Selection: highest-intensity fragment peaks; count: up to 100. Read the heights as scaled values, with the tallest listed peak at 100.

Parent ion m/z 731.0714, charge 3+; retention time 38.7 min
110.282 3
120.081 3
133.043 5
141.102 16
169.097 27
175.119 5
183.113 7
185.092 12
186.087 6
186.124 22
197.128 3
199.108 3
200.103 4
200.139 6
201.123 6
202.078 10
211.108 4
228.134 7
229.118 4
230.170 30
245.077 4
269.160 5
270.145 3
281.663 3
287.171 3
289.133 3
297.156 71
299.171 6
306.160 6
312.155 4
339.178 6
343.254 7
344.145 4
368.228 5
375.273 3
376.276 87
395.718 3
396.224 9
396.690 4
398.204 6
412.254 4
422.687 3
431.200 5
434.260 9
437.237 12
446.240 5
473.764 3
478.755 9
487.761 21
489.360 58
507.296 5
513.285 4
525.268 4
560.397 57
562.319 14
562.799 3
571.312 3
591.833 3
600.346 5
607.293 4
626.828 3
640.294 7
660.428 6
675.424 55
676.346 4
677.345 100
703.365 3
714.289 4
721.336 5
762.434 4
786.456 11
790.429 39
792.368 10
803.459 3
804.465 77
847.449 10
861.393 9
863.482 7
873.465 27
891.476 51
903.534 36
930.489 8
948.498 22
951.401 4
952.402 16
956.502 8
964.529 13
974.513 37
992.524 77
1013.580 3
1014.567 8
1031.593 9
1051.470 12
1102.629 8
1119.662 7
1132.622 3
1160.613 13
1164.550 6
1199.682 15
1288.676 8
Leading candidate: [+229.1629]-GFQDLTTPAQVEDALK[+229.1629] (confidence 0.99)
Modifications: a TMT 6/10/11-plex tag on the N-terminus and a TMT 6/10/11-plex tag on K16
Calculated mass: 2190.1938 Da
Share of listed intensity explained: 75%
Bonds covered: 14 of 15
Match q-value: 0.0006
Protein match: BrxA/BrxB family bacilliredoxin (EG352_14525, A0A1Z3W628)
Neutral mass: 2190.192 Da
Order not fixed by the main ion series: G1-F2
Interpreted peaks: y1 (376.28), y2 (489.36), y3 (560.40), y4 (675.42), y5 (804.47), y6 (903.53), y7 (1031.59), y8 (1102.63), y9 (1199.68), y9++ (600.35), b2 (434.26), b3 (562.32), b4 (677.35), b5 (790.43), b6 (891.48), b7 (992.52), b9 (1160.61), b10 (1288.68), y5-H2O (786.46), y7-H2O (1013.58), y7-NH3 (1014.57), y7-H2O++ (507.30), y9-NH3++ (591.83), b6-H2O (873.47), b7-H2O (974.51), a5 (762.43), a6 (863.48), a7 (964.53), a9 (1132.62), PA-CO internal (141.10), PA internal (169.10), TP internal (199.11), AQ internal (200.10), QV-CO internal (200.14), DL-CO internal (201.12), QV internal (228.13), DL internal (229.12), ED internal (245.08), TPA internal (270.15), PAQ internal (297.16), AQV internal (299.17), VED internal (344.15), PAQV internal (396.22), TPAQ internal (398.20), PAQVE internal (525.27), PAQVED internal (640.29), immonium F (120.08), intact tag (230.17)

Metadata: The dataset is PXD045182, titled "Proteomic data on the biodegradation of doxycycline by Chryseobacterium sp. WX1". The sample under study is from Chryseobacterium sp. P567. Conditions of this sample: strain: WX1; material: cells; time: 24 h; medium: doxycycline degradation medium. Enzyme used for proteolysis: trypsin. The spectra come from Orbitrap Exploris 480, and fragmentation was by HCD.